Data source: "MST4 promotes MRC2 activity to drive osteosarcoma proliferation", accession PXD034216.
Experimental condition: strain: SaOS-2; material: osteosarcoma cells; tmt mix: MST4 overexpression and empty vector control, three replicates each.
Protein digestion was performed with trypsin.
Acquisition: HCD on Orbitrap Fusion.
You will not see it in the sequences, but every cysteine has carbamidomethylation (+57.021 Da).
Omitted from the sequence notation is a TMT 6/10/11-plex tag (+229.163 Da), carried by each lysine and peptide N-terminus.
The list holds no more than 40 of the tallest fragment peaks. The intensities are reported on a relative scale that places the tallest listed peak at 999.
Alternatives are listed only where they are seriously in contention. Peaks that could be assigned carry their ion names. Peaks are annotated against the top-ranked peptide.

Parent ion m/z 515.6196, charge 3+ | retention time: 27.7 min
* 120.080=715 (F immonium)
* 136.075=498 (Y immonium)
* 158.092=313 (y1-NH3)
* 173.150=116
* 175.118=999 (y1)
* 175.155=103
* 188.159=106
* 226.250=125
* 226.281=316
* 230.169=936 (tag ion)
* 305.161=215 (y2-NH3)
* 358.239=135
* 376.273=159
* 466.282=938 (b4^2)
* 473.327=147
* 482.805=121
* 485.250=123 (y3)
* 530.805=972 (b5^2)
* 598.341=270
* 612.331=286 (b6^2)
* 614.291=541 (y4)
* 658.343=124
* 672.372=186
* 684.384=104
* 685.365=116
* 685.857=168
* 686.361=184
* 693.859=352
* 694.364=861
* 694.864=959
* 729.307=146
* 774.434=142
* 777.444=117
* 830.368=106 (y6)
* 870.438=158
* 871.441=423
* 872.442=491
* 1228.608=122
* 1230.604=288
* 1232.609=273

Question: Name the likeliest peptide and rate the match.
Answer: QKTDEYFR
Probability correct: 99%
Other contenders: none

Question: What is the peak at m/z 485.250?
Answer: The peak at m/z 485.250 is assigned to y3, which represents the last 3 residues (YFR), charge 1+.

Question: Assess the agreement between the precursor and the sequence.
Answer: Against the calculated m/z of 515.6206, the error is -2.0 ppm.

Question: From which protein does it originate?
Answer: TBC1 domain family member 15 (TBC1D15, Q8TC07), residues 378 to 385.